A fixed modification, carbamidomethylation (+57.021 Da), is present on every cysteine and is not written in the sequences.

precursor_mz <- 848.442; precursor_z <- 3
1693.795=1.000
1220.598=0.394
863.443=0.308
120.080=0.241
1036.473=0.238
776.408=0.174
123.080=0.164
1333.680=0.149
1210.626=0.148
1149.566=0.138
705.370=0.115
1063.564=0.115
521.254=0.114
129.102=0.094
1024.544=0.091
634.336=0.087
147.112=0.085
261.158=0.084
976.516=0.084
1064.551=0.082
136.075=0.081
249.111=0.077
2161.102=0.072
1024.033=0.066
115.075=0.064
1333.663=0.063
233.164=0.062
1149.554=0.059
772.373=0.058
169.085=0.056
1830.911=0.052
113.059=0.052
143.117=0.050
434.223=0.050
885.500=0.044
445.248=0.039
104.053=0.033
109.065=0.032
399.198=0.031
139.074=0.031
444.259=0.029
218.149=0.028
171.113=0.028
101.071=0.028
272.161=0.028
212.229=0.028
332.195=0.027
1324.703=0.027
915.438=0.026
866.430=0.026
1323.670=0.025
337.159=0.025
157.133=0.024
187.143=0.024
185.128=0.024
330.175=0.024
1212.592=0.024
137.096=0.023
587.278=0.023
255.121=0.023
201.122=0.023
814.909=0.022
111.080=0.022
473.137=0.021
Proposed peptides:
#1 FLAAGNNYGQIAIFSLSAALSSEAK	0.99
Chemical formula: C115H179N29O36 | Theoretical neutral mass: 2542.3068 Da | Share of listed intensity explained: 53% | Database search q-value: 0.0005 | Protein match: THO complex subunit 6 homolog (Thoc6, Q5U4D9) | Position in protein: 38-62 | Organism: Mus musculus | Precursor neutral mass: 2542.304 Da | Residues whose order the peaks leave open: F1-L2, A4-Q10, S22-E23
What each peak is:
147.112  y1+
218.149  y2+
434.223  y4+
521.254  y5+
634.336  y6+
705.370  y7+
776.408  y8+
863.443  y9+
976.516  y10+
1063.564  y11+
1210.626  y12+
261.158  b2+
332.195  b3+
1036.473  b10+
1149.566  b11+
1220.598  b12+
1333.680  b13+
129.102  y1-H2O+
201.122  y2-NH3+
233.164  a2+
157.133  int. LA-CO
185.128  int. LA
272.161  int. LSA
101.071  Q immonium
120.080  F immonium
136.075  Y immonium

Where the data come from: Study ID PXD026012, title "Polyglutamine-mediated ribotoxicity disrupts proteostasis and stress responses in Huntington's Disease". The study's record names Homo sapiens and Mus musculus. Sample conditions: method: HCD, Orbitrap MS/MS peak list (MaxQuant). Digestion of the proteins employed trypsin. Peaks come from MaxQuant's processed lists, in which most multiply charged fragments are given as 1+.